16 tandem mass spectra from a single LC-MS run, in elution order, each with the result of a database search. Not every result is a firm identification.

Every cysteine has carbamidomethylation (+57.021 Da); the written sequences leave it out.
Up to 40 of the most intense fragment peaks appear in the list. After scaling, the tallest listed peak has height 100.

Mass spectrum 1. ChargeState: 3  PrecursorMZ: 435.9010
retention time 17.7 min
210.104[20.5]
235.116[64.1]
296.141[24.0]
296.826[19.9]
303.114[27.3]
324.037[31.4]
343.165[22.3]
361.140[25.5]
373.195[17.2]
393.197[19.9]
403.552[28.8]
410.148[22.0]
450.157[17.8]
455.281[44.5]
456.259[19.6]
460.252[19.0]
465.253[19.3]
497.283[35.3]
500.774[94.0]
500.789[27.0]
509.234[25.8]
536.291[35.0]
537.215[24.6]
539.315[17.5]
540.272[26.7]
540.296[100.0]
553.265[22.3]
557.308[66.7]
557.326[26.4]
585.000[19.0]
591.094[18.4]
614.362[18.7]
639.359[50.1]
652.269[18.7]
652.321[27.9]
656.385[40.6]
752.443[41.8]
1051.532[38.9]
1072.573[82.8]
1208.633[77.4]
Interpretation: PHAACLVPERR 99%
Protein match: Pyridoxine 5'-phosphate synthase (pdxJ, B8H623) | Location: 90-100
Explained peaks:
235.12: b2+
303.11: internal AAC
403.55: y10+++
465.25: y7++
500.77: y8++
536.29: y9++
537.22: b5+
540.30: y4-NH3+
557.31: y4+
639.36: y5-NH3+
656.39: y5+
752.44: y6-NH3+
1208.63: y10+

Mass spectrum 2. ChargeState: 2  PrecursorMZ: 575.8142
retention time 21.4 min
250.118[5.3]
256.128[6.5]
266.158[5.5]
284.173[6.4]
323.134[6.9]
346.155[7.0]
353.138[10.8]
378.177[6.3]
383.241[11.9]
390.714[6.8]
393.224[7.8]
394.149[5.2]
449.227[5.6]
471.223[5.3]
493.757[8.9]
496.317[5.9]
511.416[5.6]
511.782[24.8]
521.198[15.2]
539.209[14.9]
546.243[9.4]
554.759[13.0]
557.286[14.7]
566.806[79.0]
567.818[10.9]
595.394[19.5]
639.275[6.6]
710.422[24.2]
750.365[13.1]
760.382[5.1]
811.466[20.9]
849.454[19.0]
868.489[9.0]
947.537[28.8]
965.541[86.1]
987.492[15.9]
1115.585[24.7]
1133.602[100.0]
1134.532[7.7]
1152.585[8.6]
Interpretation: QGPGTDVLVHK 99%
Protein match: OmpW family outer membrane cation channel (ompW, A0A0H3C811) | Location: 97-107 | Peptide ends: one end was not made by the enzyme
Explained peaks:
256.13: internal PGT
284.17: y2+
323.13: b4-NH3+
383.24: y3+
493.76: b10-H2O++
496.32: y4+
511.78: y10++
539.21: b6-NH3+
566.81: p-H2O++
595.39: y5+
710.42: y6+
811.47: y7+
849.45: b9-H2O+
868.49: y8+
947.54: y9-H2O+
965.54: y9+
987.49: b10-NH3+

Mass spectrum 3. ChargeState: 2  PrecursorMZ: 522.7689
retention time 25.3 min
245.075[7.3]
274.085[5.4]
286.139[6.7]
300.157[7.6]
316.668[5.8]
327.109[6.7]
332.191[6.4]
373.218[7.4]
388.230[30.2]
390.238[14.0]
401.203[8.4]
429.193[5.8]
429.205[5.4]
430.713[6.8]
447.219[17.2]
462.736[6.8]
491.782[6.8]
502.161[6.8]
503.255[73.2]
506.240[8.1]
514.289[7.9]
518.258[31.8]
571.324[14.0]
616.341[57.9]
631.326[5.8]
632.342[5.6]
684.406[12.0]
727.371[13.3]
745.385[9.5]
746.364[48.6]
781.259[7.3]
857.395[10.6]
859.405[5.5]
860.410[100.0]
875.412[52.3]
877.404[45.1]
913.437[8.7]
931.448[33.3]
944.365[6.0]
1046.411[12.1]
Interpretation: LADQ[Deamidated]LDAAAR 99%
Protein match: Small heat shock protein (CCNA_02341, A0A0H3CAF1) | Location: 19-28
Explained peaks:
245.08: internal DQ[Deamidated]
300.16: b3+
388.23: y4+
401.20: a4+
429.19: b4+
430.71: y8++
503.26: y5+
616.34: y6+
727.37: y7-H2O+
745.39: y7+
860.41: y8+
913.44: y9-H2O+
931.45: y9+

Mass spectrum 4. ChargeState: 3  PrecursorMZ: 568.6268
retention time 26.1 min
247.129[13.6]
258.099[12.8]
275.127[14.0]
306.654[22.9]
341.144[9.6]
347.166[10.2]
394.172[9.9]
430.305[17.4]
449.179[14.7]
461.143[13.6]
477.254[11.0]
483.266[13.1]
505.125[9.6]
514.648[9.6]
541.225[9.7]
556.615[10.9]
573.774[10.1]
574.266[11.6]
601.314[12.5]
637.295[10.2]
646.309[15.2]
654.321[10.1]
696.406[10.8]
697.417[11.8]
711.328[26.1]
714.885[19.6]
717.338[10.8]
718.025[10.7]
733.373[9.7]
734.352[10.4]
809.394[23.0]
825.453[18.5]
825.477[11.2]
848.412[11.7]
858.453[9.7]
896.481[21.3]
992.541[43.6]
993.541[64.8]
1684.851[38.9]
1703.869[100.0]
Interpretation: HHHEVAPAQ[Deamidated]HELGLK 98%
Protein match: Glutamine synthetase (glnA, A0A0H3C9D7) | Location: 211-225
Explained peaks:
247.13: a2+
275.13: b2+
347.17: b6-H2O++
394.17: b3-H2O+
430.31: y4+
477.25: y13+++
541.23: b4+
696.41: y6+
711.33: b6+
825.45: y7+
896.48: y8+
993.54: y9+
1703.87: p+

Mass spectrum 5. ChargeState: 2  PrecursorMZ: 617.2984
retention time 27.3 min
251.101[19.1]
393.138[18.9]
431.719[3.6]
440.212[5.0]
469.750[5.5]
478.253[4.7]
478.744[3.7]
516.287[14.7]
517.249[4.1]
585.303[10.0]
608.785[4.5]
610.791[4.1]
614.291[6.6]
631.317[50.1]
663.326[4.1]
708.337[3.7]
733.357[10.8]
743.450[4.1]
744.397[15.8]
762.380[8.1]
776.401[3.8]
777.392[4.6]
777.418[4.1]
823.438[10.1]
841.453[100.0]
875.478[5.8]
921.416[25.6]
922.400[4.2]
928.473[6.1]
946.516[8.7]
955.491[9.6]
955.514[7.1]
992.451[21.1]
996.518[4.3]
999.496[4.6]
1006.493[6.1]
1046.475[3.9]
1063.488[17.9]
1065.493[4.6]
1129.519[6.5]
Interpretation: DYNPLN[Deamidated]GGVQR 99%
Protein match: Biofilm formation and stress response factor BsmA (CCNA_03153, A0A0H3CAW2) | Location: 82-92
Explained peaks:
251.10: a2+
393.14: b3+
440.21: internal NPLN[Deamidated]
478.25: y9++
516.29: y5+
608.79: p-NH3++
614.29: y6-NH3+
631.32: y6+
744.40: y7+
841.45: y8+
955.49: y9+

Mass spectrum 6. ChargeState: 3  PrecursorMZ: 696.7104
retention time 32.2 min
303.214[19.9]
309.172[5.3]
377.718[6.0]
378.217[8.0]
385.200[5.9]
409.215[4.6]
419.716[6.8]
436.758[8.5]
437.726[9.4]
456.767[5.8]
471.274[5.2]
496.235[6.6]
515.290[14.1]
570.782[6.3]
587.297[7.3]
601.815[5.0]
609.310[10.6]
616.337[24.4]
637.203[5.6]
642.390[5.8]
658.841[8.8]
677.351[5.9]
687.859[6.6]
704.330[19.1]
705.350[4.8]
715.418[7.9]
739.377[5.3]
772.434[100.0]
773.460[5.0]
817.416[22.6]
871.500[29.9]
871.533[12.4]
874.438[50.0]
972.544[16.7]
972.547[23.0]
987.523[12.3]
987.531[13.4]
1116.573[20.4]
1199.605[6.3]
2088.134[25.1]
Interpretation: RPYTQ[Deamidated]GLGLETVGVTPDKR 90%
Protein match: Dihydrolipoyl dehydrogenase (CCNA_00346, A0A0H3C3C8) | Location: 275-293
Explained peaks:
303.21: y2+
377.72: y7-H2O++
409.22: b7++
437.73: b8++
515.29: y4+
609.31: b11++
616.34: y5+
658.84: b12++
704.33: b6+
715.42: y6+
772.43: y7+
817.42: b7+
871.50: y8+
874.44: b8+
972.55: y9+
987.52: b9+
1116.57: b10+
1199.61: b11-H2O+

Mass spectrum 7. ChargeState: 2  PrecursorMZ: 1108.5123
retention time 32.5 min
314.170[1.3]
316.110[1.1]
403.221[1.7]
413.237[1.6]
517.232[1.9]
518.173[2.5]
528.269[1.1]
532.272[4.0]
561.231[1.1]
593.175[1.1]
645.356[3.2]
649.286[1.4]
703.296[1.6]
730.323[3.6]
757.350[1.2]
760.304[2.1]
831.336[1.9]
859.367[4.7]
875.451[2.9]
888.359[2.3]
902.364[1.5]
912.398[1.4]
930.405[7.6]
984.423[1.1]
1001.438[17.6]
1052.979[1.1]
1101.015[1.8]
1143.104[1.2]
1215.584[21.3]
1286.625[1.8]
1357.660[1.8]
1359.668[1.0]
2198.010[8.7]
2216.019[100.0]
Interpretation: IAEVDSDEAAPDQTELEEVR 99%
Protein match: NAD(+) diphosphatase (CCNA_00267, A0A0H3C5J2) | Location: 256-275 | Peptide ends: one end was not made by the enzyme
Explained peaks:
314.17: b3+
413.24: b4+
528.27: b5+
532.27: y4+
645.36: y5+
730.32: b7+
859.37: b8+
875.45: y7+
912.40: b9-H2O+
930.41: b9+
1001.44: b10+
1215.58: y10+
1286.63: y11+
1357.66: y12+
2216.02: p+

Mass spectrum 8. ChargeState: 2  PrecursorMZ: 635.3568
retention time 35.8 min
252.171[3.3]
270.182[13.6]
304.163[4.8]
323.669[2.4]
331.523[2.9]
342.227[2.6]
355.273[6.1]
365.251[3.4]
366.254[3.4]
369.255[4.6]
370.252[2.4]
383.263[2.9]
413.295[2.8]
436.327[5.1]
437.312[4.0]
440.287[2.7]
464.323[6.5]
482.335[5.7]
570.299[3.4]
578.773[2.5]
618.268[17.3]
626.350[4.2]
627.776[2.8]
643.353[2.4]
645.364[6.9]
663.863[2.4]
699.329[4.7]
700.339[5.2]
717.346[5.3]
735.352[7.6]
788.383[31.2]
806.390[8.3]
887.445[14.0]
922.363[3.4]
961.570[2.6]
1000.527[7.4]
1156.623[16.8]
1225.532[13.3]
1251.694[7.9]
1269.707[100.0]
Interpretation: IGVLVAVEST[Dehydrated]GDK 30%; IGVLVAVES[Dehydrated]TGDK 25%; IGVLVAVESTGD[Dehydrated]K 15%; IGVLVAVE[Dehydrated]STGDK 15%
Protein match: Elongation factor Ts (tsf, B8GWS2) | Location: 170-182
Explained peaks, assuming the first:
252.17: b3-H2O+
270.18: b3+
355.27: a4+
365.25: b4-H2O+
383.26: b4+
464.32: b5-H2O+
482.34: b5+
570.30: y12-NH3++
618.27: y6+
626.35: p-H2O++
699.33: y7-H2O+
717.35: y7+
788.38: y8+
887.45: y9+
1000.53: y10+
1156.62: y12+
1269.71: p+

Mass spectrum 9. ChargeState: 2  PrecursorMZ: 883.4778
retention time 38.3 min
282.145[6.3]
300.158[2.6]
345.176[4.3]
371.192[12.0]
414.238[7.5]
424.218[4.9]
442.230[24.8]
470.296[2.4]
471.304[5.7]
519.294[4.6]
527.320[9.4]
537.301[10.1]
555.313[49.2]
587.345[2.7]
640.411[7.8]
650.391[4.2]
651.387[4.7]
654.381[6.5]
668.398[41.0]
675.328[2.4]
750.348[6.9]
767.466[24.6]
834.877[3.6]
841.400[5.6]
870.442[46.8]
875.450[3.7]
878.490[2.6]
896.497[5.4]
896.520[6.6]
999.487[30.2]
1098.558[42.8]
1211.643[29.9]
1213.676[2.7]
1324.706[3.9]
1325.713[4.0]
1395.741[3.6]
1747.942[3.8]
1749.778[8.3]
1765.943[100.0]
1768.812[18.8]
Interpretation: PTTAAIIVEPVQGEGGAR 90%
Protein match: Acetylornithine aminotransferase 2 (argD2, Q9A652) | Location: 183-200 | Peptide ends: one end was not made by the enzyme
Explained peaks:
282.15: b3-H2O+
300.16: b3+
345.18: internal TTAA
371.19: b4+
414.24: a5+
424.22: b5-H2O+
442.23: b5+
527.32: a6+
537.30: b6-H2O+
555.31: b6+
650.39: b7-H2O+
668.40: b7+
767.47: b8+
870.44: y9+
878.49: b9-H2O+
896.52: b9+
999.49: y10+
1098.56: y11+
1211.64: y12+
1324.71: y13+
1325.71: y13+ iso1
1765.94: p+

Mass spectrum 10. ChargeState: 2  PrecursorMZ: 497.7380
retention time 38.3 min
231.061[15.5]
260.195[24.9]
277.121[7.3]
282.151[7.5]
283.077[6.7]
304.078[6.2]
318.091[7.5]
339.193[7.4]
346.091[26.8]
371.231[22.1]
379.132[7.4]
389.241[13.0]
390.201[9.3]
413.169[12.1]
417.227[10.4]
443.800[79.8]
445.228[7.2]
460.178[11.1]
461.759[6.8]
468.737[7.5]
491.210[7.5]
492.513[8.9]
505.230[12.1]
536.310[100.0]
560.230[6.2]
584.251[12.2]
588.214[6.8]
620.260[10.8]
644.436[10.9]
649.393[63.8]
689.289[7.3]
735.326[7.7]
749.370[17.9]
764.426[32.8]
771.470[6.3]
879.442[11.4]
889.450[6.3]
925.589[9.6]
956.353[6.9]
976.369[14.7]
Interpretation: DN[Deamidated]DLFELK 98%
Protein match: SapC surface layer protein (CCNA_00215, A0A0H3C4Q7) | Location: 176-183
Explained peaks:
231.06: b2+
260.20: y2+
277.12: internal FE
318.09: a3+
346.09: b3+
371.23: y3-H2O+
389.24: y3+
390.20: internal LFE
505.23: internal DLFE
536.31: y4+
649.39: y5+
764.43: y6+
879.44: y7+

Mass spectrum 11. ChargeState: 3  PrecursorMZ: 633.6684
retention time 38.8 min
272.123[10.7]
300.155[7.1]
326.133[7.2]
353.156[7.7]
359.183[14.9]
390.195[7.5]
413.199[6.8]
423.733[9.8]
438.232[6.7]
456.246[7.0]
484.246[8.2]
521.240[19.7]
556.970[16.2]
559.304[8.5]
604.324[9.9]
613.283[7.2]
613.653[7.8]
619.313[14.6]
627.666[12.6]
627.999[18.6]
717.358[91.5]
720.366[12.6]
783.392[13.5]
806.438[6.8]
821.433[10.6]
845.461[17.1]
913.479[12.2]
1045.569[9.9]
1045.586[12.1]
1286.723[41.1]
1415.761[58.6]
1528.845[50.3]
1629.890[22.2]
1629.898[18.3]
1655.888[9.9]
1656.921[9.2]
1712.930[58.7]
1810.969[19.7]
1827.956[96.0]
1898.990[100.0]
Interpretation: ADTT[Dehydrated]LEGLASLKPVMGEGK 65%; ADT[Dehydrated]TLEGLASLKPVMGEGK 15%; AD[Dehydrated]TTLEGLASLKPVMGEGK 5%
Protein match: acetyl-CoA C-acyltransferase (CCNA_03575, A0A0H3CFB3) | Location: 224-242
Explained peaks, assuming the first:
300.16: internal LEG
359.18: y7++
390.20: y4+
456.25: a5+
484.25: b5+
521.24: y5+
613.28: b6+
627.67: p-H2O+++
628.00: p-NH3+++
717.36: y7+
783.39: b8+
806.44: y16++
845.46: y8+
1045.57: y10+
1286.72: y13+
1415.76: y14+
1528.85: y15+
1712.93: y17+
1827.96: y18+
1898.99: p+

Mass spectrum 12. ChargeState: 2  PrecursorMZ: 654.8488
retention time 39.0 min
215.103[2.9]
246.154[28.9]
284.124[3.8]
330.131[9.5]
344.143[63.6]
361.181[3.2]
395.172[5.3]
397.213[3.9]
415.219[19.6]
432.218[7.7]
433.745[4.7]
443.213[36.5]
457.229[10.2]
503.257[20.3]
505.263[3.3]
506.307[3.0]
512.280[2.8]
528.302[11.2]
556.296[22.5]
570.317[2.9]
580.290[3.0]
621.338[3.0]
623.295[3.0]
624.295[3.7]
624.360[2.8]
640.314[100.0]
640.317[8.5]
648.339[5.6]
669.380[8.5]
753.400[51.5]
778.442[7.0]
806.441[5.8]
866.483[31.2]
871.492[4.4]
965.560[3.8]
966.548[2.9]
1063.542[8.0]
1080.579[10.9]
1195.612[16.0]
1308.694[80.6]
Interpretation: LDDVLLHAADAR 99%
Protein match: DNA gyrase subunit B (gyrB, B8GXQ0) | Location: 679-690 | Peptide ends: one end was not made by the enzyme
Explained peaks:
215.10: internal DV
246.15: y2+
330.13: internal DDV
344.14: b3+
361.18: y3+
415.22: a4+
432.22: y4+
433.75: y8++
443.21: b4+
503.26: y5+
528.30: a5+
556.30: b5+
623.30: y6-NH3+
640.32: y6+
669.38: b6+
753.40: y7+
778.44: a7+
806.44: b7+
866.48: y8+
965.56: y9+
1063.54: b10+
1080.58: y10+
1195.61: y11+
1308.69: p+

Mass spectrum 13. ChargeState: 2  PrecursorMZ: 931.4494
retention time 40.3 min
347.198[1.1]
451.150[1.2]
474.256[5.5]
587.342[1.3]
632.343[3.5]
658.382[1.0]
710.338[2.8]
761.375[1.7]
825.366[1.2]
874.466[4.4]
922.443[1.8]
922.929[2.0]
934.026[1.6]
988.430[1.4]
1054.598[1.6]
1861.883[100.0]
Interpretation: KDIFQEIYDAEYAEK 90%
Protein match: Isocitrate dehydrogenase [NADP] (CCNA_02607, A0A0H3C9I5) | Location: 222-236 | Peptide ends: one end was not made by the enzyme
Explained peaks:
632.34: b5+
710.34: y6+
825.37: y7+
874.47: b7+
922.44: p-H2O++
922.93: p-NH3++
988.43: y8+
1861.88: p+

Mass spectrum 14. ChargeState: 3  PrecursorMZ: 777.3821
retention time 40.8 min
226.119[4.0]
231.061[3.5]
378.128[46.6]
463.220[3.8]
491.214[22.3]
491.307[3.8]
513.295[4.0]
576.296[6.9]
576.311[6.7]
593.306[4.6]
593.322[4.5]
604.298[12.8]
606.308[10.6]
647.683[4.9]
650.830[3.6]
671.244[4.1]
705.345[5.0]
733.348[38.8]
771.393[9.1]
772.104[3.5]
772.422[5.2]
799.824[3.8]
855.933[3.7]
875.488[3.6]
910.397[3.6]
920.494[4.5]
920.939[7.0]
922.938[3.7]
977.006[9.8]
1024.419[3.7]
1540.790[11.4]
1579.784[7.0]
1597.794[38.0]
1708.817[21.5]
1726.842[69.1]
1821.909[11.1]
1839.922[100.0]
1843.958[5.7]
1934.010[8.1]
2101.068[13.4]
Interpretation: N[Deamidated]DFILEGGALDHDGNGTILTTR 80%
Explained peaks:
231.06: b2+
378.13: b3+
463.22: a4+
491.21: b4+
604.30: b5+
705.35: a6+
733.35: b6+
875.49: y8+
920.94: b18++
977.01: y19++
1540.79: y15+
1579.78: y16-H2O+
1597.79: y16+
1708.82: y17-H2O+
1726.84: y17+
1821.91: y18-H2O+
1839.92: y18+

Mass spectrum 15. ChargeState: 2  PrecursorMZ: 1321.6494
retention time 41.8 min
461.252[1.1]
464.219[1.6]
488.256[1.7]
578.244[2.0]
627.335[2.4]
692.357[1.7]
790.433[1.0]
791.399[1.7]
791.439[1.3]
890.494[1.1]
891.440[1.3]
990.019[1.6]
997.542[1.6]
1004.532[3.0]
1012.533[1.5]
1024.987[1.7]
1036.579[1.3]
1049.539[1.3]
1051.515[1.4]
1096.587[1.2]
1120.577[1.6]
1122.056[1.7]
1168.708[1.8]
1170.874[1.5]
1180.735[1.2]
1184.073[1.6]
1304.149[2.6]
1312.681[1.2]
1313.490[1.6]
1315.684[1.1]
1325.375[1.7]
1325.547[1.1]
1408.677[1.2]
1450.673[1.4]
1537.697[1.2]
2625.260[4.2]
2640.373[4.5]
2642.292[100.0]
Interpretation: LYEGDVLTLTSTN[Deamidated]GGACVDSLNITK 85%
Protein match: Stalk cross-band protein StpB (stpB, A0A0H3CAY8) | Location: 109-133
Explained peaks:
578.24: b5+
790.43: y7+
891.44: b8+
1004.53: b9+
1049.54: y9+
1120.58: y10+
1408.68: b13+
1450.67: y14+
1537.70: y15+
2642.29: p+

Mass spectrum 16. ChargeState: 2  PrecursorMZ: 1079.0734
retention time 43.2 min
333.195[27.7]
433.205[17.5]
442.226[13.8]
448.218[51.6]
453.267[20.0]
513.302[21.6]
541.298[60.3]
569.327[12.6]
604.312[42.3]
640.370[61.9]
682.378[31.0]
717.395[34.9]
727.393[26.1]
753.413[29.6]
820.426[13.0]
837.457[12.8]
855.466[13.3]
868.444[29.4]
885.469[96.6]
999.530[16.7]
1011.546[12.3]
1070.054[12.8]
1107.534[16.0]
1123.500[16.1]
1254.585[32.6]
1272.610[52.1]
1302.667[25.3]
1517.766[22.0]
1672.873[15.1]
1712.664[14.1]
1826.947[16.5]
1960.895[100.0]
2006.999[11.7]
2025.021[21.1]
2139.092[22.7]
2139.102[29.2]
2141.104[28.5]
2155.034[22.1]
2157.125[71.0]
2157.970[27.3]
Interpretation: AVADALVSQGVSQN[Deamidated]VLGVDWK 55%; AVADALVSQGVSQ[Deamidated]NVLGVDWK 30%
Protein match: Outer membrane protein (CCNA_03609, A0A0H3CCM9) | Location: 354-374
Explained peaks, assuming the first:
333.20: y2+
448.22: y3+
513.30: a6+
541.30: b6+
604.31: y5+
640.37: b7+
717.40: y6+
727.39: b8+
837.46: b9-H2O+
855.47: b9+
1011.55: b11+
1070.05: p-H2O++
1302.67: y12+
1517.77: y14+
2157.13: p+

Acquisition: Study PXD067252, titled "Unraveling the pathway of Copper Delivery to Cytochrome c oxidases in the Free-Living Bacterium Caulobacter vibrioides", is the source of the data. The sample was prepared from Caulobacter vibrioides NA1000. The sample: strain: NA1000; material: whole cells. Proteins were cut into peptides with trypsin. The mass spectrometer was timsTOF Pro.